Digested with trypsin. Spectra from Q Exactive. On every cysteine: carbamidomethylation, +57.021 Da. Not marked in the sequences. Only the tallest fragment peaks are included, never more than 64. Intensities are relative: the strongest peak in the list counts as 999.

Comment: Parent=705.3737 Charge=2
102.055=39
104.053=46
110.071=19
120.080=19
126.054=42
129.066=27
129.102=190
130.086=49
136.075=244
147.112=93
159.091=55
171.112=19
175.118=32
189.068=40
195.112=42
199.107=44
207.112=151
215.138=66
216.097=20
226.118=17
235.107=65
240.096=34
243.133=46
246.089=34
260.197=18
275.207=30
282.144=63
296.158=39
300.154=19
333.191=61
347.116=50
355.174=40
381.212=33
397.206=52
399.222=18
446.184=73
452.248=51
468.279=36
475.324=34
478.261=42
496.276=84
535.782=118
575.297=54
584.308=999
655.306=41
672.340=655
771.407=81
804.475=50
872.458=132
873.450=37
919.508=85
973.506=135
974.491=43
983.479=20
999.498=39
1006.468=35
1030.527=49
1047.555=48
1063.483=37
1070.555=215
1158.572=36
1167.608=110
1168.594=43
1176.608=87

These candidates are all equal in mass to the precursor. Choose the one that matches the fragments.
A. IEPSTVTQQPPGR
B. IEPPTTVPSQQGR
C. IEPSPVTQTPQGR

(B)

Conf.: 99%
Annotation: [(175.118, "y_1 +R"), (672.340, "y_6"), (771.407, "y_7 +V"), (872.458, "y_8 +T"), (973.506, "y_9 +T"), (1070.555, "y_10 +P"), (535.782, "y_10++"), (1167.608, "y_11 +P"), (584.308, "y_11++"), (243.133, "b_2 +IE"), (215.138, "a_2"), (171.112, "int(PT-CO)"), (195.112, "int(PP)"), (199.107, "int(PT)"), (216.097, "int(SQ)"), (282.144, "int(PTT-H2O)"), (296.158, "int(PPT)"), (300.154, "int(PTT)"), (397.206, "int(PPTT)"), (399.222, "int(PTTV)"), (496.276, "int(PPTTV)"), (102.055, "imm. E")]